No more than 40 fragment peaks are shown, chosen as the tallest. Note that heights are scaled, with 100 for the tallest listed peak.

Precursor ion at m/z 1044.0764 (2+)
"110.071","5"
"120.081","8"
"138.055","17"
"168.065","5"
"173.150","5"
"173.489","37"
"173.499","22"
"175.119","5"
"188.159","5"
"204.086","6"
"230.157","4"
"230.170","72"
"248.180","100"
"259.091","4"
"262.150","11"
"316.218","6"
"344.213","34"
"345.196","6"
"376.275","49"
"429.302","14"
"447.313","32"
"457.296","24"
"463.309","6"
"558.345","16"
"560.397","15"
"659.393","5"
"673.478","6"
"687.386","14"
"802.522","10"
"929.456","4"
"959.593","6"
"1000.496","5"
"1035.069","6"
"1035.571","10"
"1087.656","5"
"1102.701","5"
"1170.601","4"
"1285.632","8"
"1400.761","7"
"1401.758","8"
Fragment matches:
* 376.275 = y1
* 447.313 = y2
* 560.397 = y3
* 673.478 = y4
* 802.522 = y5
* 1087.656 = y8
* 1400.761 = y11
* 344.213 = b1
* 457.296 = b2
* 558.345 = b3
* 687.386 = b4
* 929.456 = b6
* 1000.496 = b7
* 1170.601 = b9
* 1285.632 = b10
* 316.218 = a1
* 429.302 = a2
* 659.393 = a4
* 1035.069 = precursor-H2O 2+
* 1035.571 = precursor-NH3 2+
* 230.170 = cleaved tag
* 1401.758 = y11 isotope
Best match: (tmt)-NLTEE(-h2o)MAGLDEIIAK(tmt)
Confidence in the match: 85%
Alternative assignments: anything else [15%]
Modifications: a TMT 6/10/11-plex tag on the N-terminus, dehydration on E5 and a TMT 6/10/11-plex tag on K15 | Formula: C86[13C]8H157N19[15N]2O29S | Calculated monoisotopic mass: 2086.1386 Da | Precursor error: -0.2 ppm | Matched intensity: 58% | Bonds covered: 12 of 14

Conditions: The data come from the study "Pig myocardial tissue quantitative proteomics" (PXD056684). Origin (species): Sus scrofa domesticus. Peptides were generated by digestion with trypsin. Acquired on Orbitrap Fusion with HCD.